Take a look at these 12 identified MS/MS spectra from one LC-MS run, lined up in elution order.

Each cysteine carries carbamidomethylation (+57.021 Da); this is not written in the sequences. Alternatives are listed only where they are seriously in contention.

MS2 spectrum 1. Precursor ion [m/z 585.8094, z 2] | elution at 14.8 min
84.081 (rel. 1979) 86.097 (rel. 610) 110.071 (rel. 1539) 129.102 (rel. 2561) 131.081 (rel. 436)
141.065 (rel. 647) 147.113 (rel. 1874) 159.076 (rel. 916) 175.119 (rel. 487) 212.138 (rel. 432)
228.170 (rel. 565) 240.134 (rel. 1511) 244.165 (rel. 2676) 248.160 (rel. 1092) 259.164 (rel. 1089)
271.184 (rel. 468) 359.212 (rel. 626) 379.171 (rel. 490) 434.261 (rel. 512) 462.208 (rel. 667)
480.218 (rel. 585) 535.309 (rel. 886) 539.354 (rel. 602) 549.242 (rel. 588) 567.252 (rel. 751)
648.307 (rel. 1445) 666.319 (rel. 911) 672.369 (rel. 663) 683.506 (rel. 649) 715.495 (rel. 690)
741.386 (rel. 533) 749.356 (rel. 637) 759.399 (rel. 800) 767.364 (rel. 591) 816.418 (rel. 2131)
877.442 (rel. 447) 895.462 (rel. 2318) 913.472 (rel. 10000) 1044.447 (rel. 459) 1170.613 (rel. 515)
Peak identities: {"84.08": "imm. K-NH3", "110.07": "imm. H", "129.10": "y1-H2O", "131.08": "a2", "141.07": "b2-H2O", "147.11": "y1", "159.08": "b2", "240.13": "b3-H2O", "248.16": "y2", "379.17": "int PGSH", "434.26": "y4", "480.22": "int PGSHT", "535.31": "y5", "567.25": "int PGSHTS", "672.37": "y6", "741.39": "y7-H2O", "759.40": "y7", "816.42": "y8", "895.46": "y9-H2O", "913.47": "y9", "1170.61": "p"}
Proposed peptide: GTVPGSHTSVTK
Certainty: very high
Alternative assignments: -

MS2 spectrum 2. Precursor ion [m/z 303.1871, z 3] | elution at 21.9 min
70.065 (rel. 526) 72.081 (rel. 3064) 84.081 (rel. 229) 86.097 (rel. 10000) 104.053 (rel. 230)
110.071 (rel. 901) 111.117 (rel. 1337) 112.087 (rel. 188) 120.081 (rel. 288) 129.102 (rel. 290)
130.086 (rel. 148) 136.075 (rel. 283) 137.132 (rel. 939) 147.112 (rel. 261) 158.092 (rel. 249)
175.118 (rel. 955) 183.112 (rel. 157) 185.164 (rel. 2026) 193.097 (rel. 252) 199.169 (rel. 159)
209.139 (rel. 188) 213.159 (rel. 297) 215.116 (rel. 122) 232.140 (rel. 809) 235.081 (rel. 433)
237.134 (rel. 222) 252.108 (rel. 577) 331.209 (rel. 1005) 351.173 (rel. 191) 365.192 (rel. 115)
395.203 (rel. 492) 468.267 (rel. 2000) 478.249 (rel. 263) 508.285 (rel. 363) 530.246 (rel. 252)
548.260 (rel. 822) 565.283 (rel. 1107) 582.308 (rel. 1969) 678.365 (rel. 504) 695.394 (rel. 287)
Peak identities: {"72.08": "imm. V", "86.10": "imm. L/I", "110.07": "imm. H", "112.09": "imm. R-NH3", "158.09": "y1-NH3", "175.12": "y1", "185.16": "a2", "209.14": "int HV-CO", "213.16": "b2", "215.12": "y2-NH3", "232.14": "y2", "237.13": "int HV", "252.11": "int NH", "331.21": "y3", "365.19": "int INH", "468.27": "y4", "565.28": "y5-NH3", "582.31": "y5", "678.37": "y6-NH3", "695.39": "y6"}
Proposed peptide: IVINHVGR
Certainty: very high
Alternative assignments: -

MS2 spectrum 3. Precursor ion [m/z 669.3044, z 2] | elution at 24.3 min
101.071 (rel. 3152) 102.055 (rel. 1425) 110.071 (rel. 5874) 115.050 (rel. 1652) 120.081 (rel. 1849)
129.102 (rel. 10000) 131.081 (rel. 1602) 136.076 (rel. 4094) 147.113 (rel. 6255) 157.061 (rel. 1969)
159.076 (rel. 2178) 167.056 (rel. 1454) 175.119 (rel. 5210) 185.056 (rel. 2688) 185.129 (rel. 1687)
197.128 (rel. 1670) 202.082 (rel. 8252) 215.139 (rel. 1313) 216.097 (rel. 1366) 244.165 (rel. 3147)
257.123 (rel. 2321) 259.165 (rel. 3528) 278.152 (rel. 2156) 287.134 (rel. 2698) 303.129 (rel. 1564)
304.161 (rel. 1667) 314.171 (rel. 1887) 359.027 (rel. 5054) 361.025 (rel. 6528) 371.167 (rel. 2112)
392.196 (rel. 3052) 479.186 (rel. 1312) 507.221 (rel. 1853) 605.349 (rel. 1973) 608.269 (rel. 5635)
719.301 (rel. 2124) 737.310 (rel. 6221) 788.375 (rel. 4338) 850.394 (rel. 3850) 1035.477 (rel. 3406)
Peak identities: {"101.07": "imm. Q", "102.06": "imm. E", "129.10": "y1-H2O", "147.11": "y1", "185.06": "b2-NH3", "202.08": "b2", "278.15": "y2", "287.13": "int TGQ", "303.13": "b3", "392.20": "y3", "507.22": "y4", "608.27": "y5", "719.30": "y6-H2O", "737.31": "y6", "850.39": "y7", "1035.48": "y9"}
Proposed peptide: SNTGQIETDNMK
Certainty: very high
Alternative assignments: -

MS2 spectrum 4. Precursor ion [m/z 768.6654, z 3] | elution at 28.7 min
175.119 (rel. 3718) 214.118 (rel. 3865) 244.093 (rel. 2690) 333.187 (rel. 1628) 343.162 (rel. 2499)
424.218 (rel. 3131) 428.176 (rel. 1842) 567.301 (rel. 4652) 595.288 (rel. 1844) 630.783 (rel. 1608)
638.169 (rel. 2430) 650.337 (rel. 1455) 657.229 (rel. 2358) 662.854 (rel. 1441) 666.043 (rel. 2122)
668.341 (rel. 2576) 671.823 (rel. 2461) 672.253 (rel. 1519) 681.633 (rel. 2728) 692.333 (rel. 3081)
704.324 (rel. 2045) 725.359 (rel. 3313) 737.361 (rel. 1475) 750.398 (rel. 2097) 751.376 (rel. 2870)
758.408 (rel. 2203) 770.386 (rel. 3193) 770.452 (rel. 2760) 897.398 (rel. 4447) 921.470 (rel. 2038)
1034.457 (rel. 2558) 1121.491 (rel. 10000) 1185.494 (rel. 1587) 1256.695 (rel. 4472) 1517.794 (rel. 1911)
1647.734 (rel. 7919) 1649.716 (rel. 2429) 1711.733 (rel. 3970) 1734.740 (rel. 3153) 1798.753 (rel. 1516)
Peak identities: {"175.12": "y1", "214.12": "b2", "333.19": "y3", "343.16": "b3", "428.18": "int PSEN", "567.30": "y5", "650.34": "y6-CH4SO", "897.40": "y8-CH4SO", "1034.46": "y9-CH4SO", "1121.49": "y10-CH4SO", "1185.49": "y10", "1647.73": "y15-CH4SO", "1711.73": "y15", "1798.75": "y16"}
Proposed peptide: VNEYSPSENVSHCSM(ox)PHSAR
Certainty: high
Alternative assignments: -

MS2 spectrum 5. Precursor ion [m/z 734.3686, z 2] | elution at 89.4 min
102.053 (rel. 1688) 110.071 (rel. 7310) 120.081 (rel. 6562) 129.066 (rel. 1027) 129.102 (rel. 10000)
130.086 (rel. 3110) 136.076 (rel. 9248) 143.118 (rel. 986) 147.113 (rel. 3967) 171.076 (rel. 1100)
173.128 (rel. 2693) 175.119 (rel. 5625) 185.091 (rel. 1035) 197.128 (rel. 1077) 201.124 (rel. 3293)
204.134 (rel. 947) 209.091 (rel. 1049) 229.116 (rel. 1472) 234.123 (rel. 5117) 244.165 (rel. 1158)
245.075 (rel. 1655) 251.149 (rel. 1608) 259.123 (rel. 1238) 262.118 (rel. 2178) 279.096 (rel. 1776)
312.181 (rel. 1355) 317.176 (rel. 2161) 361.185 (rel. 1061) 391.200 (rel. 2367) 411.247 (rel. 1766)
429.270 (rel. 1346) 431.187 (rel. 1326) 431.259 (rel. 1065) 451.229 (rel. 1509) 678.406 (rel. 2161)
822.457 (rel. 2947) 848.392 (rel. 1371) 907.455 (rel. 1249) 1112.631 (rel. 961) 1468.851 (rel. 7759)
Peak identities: {"120.08": "imm. F", "129.10": "y1-H2O", "130.09": "y1-NH3", "147.11": "y1", "234.12": "a2", "262.12": "b2", "361.19": "b3", "391.20": "y3"}
Proposed peptide: NFVDLSWSKPM(ox)K
Certainty: high
Alternative assignments: -

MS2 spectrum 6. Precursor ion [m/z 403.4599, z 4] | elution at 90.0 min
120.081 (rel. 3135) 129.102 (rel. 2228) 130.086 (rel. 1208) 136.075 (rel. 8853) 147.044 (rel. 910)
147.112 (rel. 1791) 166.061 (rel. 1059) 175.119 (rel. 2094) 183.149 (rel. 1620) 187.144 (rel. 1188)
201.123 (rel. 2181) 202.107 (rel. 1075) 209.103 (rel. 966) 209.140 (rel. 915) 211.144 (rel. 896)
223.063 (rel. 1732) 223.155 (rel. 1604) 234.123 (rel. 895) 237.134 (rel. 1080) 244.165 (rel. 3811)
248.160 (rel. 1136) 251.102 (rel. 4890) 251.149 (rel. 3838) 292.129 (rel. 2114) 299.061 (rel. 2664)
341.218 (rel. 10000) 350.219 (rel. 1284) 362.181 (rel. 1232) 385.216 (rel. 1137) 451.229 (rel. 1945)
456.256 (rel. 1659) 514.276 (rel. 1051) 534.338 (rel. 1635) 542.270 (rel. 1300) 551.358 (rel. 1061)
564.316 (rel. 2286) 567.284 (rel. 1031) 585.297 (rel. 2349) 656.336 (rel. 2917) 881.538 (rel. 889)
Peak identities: {"129.10": "y1-H2O", "130.09": "y1-NH3", "136.08": "imm. Y", "147.11": "y1", "248.16": "y2", "251.10": "a2", "350.22": "int IHV", "385.22": "y3", "451.23": "int HVVD", "456.26": "y4", "567.28": "y5-H2O", "585.30": "y5", "656.34": "y6"}
Proposed peptide: DYIHVVDLAEAHTK
Certainty: high
Alternative assignments: -

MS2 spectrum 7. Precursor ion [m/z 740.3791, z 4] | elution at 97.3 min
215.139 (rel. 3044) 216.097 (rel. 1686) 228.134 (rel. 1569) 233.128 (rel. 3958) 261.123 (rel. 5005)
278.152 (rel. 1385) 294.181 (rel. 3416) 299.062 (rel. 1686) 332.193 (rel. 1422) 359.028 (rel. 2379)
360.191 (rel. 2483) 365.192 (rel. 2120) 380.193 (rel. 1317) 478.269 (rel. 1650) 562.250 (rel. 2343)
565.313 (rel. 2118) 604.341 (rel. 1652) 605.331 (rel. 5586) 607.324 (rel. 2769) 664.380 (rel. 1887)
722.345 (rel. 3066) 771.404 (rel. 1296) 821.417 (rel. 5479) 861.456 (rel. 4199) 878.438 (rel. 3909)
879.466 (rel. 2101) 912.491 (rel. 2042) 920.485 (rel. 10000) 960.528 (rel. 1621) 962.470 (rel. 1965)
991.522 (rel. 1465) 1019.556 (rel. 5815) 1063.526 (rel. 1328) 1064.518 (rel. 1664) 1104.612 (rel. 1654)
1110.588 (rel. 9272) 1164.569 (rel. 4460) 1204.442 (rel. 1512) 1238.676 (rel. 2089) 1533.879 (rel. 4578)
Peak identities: {"228.13": "b2", "294.18": "y2", "365.19": "b3", "565.31": "b5", "605.33": "y5", "664.38": "b6", "861.46": "b8-H2O", "879.47": "b8", "960.53": "b9-H2O", "962.47": "y8", "1063.53": "y9", "1164.57": "y10"}
Proposed peptide: VQHVTVQSVQSVQSSTVTTGYHPVDFK
Certainty: high
Alternative assignments: -

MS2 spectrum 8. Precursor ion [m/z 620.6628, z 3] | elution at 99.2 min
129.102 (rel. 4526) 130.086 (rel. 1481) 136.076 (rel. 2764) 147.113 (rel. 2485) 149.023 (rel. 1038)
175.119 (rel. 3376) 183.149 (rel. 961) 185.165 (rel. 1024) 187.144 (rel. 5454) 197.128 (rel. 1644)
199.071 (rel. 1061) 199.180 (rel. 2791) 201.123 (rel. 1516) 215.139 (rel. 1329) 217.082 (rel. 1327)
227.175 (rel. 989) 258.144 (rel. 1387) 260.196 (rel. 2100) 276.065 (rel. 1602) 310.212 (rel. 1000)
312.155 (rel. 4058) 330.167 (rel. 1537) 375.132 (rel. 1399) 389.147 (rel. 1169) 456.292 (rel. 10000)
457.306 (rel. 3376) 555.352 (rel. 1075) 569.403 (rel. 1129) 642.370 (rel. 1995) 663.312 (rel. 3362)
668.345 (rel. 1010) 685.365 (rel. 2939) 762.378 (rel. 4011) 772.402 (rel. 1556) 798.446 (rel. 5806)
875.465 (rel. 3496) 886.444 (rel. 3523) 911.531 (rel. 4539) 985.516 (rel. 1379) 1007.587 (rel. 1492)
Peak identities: {"129.10": "y1-H2O", "130.09": "y1-NH3", "147.11": "y1", "258.14": "y2-NH3", "375.13": "int VCD", "389.15": "int CDL", "555.35": "b5", "663.31": "y5", "762.38": "y6", "772.40": "b7", "875.47": "y7", "886.44": "b8", "985.52": "b9"}
Proposed peptide: KLIAEGCNVLVCDLQK
Certainty: high
Alternative assignments: -

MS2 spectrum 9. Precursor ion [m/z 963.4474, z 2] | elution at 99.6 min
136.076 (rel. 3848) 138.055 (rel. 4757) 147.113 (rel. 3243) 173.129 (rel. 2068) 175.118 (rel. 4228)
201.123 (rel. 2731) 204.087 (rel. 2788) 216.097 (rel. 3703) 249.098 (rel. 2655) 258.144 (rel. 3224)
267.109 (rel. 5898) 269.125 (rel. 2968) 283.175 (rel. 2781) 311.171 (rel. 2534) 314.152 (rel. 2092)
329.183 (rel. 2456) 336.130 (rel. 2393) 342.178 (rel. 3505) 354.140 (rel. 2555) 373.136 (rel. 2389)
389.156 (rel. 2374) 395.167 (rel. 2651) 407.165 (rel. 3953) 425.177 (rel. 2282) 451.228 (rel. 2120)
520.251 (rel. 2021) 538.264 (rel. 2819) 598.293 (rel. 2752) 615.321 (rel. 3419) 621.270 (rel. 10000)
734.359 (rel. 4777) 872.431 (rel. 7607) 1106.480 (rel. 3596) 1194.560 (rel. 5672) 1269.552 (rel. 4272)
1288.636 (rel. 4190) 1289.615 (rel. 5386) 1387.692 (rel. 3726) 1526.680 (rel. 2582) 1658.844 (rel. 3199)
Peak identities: {"136.08": "imm. Y", "147.11": "y1", "216.10": "b3", "258.14": "y2-H2O", "311.17": "b4-H2O", "329.18": "b4", "373.14": "int NEE", "621.27": "y5", "734.36": "y6", "1106.48": "y9", "1269.55": "y10", "1526.68": "y13"}
Proposed peptide: AGSIASAVYNEEISEEEK
Certainty: high
Alternative assignments: -
Likely co-fragmented peptide: EHSALVTSIDWAPQTNR (2+), giving y1 175.12, b2 267.11, b3 354.14, b4 425.18, b5 538.26, y5 615.32, y7 872.43, y12 1387.69, y15 1658.84

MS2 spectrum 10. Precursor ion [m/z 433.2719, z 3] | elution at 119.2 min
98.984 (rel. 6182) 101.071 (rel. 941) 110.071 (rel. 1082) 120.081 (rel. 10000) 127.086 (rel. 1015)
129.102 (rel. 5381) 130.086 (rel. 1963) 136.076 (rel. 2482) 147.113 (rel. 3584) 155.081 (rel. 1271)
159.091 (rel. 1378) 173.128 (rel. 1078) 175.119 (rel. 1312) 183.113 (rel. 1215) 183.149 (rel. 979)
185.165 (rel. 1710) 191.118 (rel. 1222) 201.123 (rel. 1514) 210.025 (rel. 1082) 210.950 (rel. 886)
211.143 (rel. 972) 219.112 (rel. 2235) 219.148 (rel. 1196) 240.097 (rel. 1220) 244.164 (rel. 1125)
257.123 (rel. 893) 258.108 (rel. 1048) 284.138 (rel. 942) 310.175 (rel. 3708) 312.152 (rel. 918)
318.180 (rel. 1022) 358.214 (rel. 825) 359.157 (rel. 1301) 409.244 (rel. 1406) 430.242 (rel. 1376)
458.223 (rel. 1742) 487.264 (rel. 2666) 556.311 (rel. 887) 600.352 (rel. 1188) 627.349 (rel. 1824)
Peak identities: {"120.08": "imm. F", "129.10": "y1-H2O", "130.09": "y1-NH3", "147.11": "y1", "159.09": "imm. W", "185.17": "a2", "211.14": "b4-NH3 2+", "318.18": "int FLG", "358.21": "int PLF", "430.24": "y3", "487.26": "y4", "600.35": "y5"}
Proposed peptide: LVKPLFLGPWK
Certainty: high
Alternative assignments: -
Likely co-fragmented peptide: VTEQVLAFVYK (3+), giving b2 201.12, y2 310.18, y3 409.24, b4 458.22, y4 556.31, y5 627.35

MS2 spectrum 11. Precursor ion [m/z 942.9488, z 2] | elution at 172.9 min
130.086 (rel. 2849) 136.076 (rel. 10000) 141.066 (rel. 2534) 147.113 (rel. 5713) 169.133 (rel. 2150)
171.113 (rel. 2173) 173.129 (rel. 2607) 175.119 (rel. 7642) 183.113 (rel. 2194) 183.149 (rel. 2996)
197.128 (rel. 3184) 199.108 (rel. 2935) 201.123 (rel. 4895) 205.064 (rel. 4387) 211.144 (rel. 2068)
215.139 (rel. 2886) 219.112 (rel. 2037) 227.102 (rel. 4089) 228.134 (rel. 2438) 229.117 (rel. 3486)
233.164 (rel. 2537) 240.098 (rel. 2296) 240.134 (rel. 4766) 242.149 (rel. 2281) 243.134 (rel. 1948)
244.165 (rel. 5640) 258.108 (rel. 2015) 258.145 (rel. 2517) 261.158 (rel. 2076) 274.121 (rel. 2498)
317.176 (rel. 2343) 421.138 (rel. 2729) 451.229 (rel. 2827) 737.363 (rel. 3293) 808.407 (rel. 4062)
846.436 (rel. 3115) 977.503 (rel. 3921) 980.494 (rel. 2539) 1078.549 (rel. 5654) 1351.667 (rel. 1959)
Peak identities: {"130.09": "y1-NH3", "141.07": "b2-CH4SO", "147.11": "y1", "205.06": "b2", "244.17": "y2", "421.14": "b4", "977.50": "y9", "1078.55": "y10", "1351.67": "y12"}
Proposed peptide: M(ox)GSEICLTGFMGLDLPK
Certainty: high
Alternative assignments: -

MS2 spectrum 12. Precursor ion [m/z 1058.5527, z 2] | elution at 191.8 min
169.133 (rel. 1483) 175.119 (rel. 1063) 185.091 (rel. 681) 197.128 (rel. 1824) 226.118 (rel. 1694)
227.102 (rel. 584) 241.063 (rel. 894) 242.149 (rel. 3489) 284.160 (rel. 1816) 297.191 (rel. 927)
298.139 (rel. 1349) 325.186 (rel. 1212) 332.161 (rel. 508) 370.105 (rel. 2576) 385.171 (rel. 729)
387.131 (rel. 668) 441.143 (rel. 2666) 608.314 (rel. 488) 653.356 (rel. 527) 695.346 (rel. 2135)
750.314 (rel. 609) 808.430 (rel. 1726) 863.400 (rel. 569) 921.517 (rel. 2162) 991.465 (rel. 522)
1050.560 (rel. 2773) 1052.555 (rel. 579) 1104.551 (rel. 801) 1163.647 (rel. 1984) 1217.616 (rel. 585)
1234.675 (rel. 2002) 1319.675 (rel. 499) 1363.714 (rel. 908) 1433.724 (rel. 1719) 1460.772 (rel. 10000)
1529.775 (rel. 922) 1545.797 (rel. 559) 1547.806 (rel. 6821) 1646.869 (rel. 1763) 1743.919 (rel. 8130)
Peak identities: {"169.13": "int PV-CO", "175.12": "y1", "185.09": "int SP", "197.13": "int PV", "227.10": "int PE", "242.15": "b3", "284.16": "int PVS", "298.14": "int PEA", "385.17": "int SPEA", "608.31": "y5", "695.35": "y6", "808.43": "y7", "921.52": "y8", "1050.56": "y9", "1163.65": "y10", "1234.68": "y11", "1363.71": "y12", "1460.77": "y13", "1529.78": "y14-H2O", "1547.81": "y14", "1646.87": "y15", "1743.92": "y16"}
Proposed peptide: AGLMPVSPEAIELLSNYGVR
Certainty: high
Alternative assignments: -
Likely co-fragmented peptide: NMPQVLNTLLQLGTECQR (2+), giving y6 750.31, y7 863.40, y8 991.47, y9 1104.55, y13 1545.80

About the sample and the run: Source species: Schistosoma mansoni. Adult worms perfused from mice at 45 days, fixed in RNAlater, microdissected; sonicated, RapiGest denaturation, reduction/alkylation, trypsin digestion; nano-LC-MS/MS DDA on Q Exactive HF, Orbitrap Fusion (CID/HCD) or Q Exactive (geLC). The sample: material: male posterior third (back end); time: adult, 45 days after mouse infection; sex: male. Digest: trypsin.